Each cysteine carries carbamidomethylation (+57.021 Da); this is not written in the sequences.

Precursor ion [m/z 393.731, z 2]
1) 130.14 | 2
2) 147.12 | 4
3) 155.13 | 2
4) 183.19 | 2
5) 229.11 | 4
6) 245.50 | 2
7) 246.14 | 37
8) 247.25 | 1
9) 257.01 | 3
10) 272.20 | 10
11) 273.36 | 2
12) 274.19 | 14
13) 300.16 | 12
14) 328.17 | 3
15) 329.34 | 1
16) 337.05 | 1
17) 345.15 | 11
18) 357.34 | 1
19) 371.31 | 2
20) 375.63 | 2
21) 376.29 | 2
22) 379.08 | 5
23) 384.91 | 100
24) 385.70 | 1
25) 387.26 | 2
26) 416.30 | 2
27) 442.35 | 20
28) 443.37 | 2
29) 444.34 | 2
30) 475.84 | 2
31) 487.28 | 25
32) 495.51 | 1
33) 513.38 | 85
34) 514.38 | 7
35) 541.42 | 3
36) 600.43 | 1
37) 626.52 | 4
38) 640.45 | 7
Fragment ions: y1-NH3 130.14 | y1 147.12 | y2-NH3 229.11 | y2 or a2 246.14 | b2 274.19 | b3 or y3 345.15 | precursor-H2O²⁺ 384.91 | y4 or b4 442.35 | y5 513.38 | y5 M+1 514.38 | b5 541.42 | y6 626.52 | b6 640.45
Candidate sequences:
1. CLAPVVK	high, 98%
Modifications: only the fixed ones; Chemical formula: C35H63N9O9S; Bonds covered: 4 of 6; Protein match: Glyceraldehyde-3-phosphate dehydrogenase 2 (gapB, O34425); Position in protein: 156-162; Precursor neutral mass: 785.447 Da; Termini: one end was not made by the enzyme

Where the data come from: Organism of origin: Bacillus subtilis subsp. subtilis str. 168. Experimental condition: strain: 168 trp+; material: cells; extract: trypsin digest; method: LTQ Orbitrap Elite, CID. Proteins were proteolysed with trypsin. These are CID spectra. MS2 resolution: low (0.5 m/z tolerance).